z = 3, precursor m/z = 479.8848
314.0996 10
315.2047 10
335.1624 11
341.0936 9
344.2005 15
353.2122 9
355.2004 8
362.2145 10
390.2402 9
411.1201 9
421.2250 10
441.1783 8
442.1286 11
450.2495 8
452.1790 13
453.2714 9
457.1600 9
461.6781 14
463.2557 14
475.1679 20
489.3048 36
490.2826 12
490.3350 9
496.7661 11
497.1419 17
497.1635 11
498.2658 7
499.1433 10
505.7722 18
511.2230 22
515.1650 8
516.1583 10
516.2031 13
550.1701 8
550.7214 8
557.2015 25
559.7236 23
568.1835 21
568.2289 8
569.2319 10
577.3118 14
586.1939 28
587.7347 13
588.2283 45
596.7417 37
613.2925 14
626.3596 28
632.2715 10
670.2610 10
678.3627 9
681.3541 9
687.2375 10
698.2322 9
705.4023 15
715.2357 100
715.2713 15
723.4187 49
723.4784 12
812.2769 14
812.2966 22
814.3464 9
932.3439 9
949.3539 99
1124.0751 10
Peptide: EPRALGVEDT(ph)DR (confidence 0.85); alternatively other (confidence 0.15)
Modified residues: phosphorylation on T10; Calculated mass: 1436.6297 Da; Precursor error: +2.0 ppm; Explained intensity: 21%; Bond coverage: 3 of 11; Source protein: Ubiquitin carboxyl-terminal hydrolase 17-like protein 10 (USP17L10, C9JJH3); Observed mass: 1436.633 Da
Assigned peaks: b7-H2O++ (353.21); b7++ (362.21); y4-H2O (568.18); y4 (586.19); b11++ (632.27); y5 (715.24); b7 (723.42)

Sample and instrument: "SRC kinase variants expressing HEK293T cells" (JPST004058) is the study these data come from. Sample: Homo sapiens. HEK293T cells expressing GFP-fused SRC kinase domain variants were compared with GFP-only control cells. Phosphopeptides were enriched and analysed by phosphoproteomics to study the effects of the variants. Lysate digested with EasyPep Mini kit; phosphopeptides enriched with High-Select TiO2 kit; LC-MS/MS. Conditions of this sample: strain: HEK293T; material: cell lysate; extract: TiO2 phosphopeptide enrichment. The digest was prepared with trypsin.